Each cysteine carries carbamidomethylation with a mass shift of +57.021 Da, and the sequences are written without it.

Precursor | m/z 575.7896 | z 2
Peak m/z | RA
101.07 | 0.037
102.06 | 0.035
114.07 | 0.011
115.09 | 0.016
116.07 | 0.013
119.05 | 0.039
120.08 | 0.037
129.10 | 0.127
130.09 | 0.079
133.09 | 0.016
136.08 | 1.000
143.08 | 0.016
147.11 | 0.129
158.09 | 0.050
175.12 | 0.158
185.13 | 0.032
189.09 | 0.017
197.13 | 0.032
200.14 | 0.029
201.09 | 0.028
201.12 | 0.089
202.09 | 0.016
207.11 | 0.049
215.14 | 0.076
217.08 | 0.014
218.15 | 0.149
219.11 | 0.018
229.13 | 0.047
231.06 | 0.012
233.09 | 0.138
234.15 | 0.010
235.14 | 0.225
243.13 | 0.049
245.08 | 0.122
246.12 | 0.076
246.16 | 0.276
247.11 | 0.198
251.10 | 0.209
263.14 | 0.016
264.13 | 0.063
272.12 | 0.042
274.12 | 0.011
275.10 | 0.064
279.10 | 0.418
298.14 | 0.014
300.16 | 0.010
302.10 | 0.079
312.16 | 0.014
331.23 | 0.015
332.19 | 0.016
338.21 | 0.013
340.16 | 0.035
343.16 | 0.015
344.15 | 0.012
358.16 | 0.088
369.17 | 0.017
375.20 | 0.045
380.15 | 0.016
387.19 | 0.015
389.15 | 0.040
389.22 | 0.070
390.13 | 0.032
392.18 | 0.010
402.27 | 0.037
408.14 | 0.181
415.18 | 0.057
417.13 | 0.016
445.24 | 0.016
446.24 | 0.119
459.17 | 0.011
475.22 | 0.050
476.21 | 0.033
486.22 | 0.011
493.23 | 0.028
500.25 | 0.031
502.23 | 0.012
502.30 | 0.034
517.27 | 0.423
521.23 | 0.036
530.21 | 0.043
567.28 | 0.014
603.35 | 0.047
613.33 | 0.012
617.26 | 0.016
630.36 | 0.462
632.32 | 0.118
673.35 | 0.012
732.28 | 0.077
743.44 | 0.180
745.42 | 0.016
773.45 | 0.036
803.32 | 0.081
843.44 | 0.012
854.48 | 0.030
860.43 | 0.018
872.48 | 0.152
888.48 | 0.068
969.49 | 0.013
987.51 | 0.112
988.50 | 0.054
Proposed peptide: YDELLAAEAR
Probability correct: 99%
Mods: none
Calculated monoisotopic mass: 1149.5666 Da
Precursor error: -1.7 ppm
Share of listed intensity explained: 61%
Protein: Staphylococcal nuclease domain-containing protein 1 (SND1, Q7KZF4)
Position in protein: 476-485
Protein's organism: Homo sapiens
Neutral mass: 1149.565 Da
Order taken from the database: none
Ions assigned:
imm(E)	102.06
internal AA-CO	115.09
imm(Y)	136.08
internal AA	143.08
y1-NH3	158.09
y1	175.12
internal LA	185.13
internal AE	201.09
internal EL-CO	215.14
internal DE-CO	217.08
y2-NH3	229.13
internal EL	243.13
internal DE	245.08
y2	246.16
a2	251.10
internal AAE	272.12
b2	279.10
internal AAEA	343.16
internal DEL	358.16
y3	375.20
a3	380.15
b3-H2O	390.13
b3	408.14
y4	446.24
a4	493.23
y5-NH3	500.25
y5	517.27
b4	521.23
prec-NH3++	567.28
y6-NH3	613.33
y6	630.36
y7	743.44
y8-H2O	854.48
y8	872.48
y9-H2O	969.49
y9	987.51

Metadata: Species sampled: Homo sapiens. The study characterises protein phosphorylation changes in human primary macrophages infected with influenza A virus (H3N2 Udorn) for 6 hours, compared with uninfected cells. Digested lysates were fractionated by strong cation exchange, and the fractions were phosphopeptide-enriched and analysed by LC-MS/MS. HEPES/NP-40 lysis, reduction, alkylation, in-solution trypsin digestion, C18 desalting, SCX fractionation, Fe-IMAC phosphopeptide enrichment; EASY-nLC C18 nano-LC on a Q Exactive, positive-mode DDA top-10 HCD, 110 min gradient. The sample: material: primary macrophages; treatment: influenza A virus infection (H3N2 Udorn); time: 6 h; extract: phosphopeptide enrichment (iron affinity); method: Q Exactive positive DDA top10 HCD, 110 min gradient. Fragmentation mode: HCD.